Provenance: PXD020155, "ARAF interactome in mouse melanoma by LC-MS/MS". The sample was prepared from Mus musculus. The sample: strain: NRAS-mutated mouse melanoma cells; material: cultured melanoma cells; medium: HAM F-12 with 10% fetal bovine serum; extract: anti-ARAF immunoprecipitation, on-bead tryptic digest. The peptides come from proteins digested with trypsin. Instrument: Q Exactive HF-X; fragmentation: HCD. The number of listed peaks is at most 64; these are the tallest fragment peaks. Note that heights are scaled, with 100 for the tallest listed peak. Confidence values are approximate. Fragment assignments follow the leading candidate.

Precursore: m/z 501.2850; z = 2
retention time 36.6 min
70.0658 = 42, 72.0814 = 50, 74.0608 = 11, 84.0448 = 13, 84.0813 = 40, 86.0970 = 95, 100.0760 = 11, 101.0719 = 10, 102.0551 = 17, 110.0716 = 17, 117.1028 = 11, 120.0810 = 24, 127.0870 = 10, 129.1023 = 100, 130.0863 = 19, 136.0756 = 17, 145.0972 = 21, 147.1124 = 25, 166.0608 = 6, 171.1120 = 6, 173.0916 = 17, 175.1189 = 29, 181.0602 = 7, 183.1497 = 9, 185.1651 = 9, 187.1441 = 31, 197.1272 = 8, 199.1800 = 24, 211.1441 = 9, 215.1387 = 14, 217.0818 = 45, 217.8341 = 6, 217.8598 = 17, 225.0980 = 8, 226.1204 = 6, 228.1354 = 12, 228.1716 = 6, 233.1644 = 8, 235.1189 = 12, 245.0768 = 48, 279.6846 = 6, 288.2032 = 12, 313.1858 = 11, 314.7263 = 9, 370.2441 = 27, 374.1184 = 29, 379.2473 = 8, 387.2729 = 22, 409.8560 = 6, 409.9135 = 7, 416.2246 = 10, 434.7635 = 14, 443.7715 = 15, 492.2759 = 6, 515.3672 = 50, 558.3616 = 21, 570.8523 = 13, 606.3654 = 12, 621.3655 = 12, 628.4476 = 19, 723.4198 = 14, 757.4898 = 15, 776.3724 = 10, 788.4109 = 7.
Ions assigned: immonium V at 72.0814 | immonium E-H2O at 84.0448 | immonium K-NH3 at 84.0813 | immonium L/I at 86.0970 | immonium E at 102.0551 | y(1) at 175.1189 | a(2) at 217.0818 | int. KV at 228.1716 | b(2) at 245.0768 | y(2) at 288.2032 | y(5)^2+ at 314.7263 | y(3)-NH3 at 370.2441 | b(3) at 374.1184 | y(6)^2+ at 379.2473 | y(3) at 387.2729 | y(7)-H2O^2+ at 434.7635 | y(7)^2+ at 443.7715 | parent-H2O^2+ at 492.2759 | y(4) at 515.3672 | y(5) at 628.4476 | y(6) at 757.4898
Matches:
1) DEEIKVLR, secure
Monoisotopic mass: 1000.5553 Da
Share of listed intensity explained: 46%
From protein: Isoform 3 of Kinesin-like protein KIF1B (Kif1b, Q60575-3)
Protein positions: 841-848
Species: Mus musculus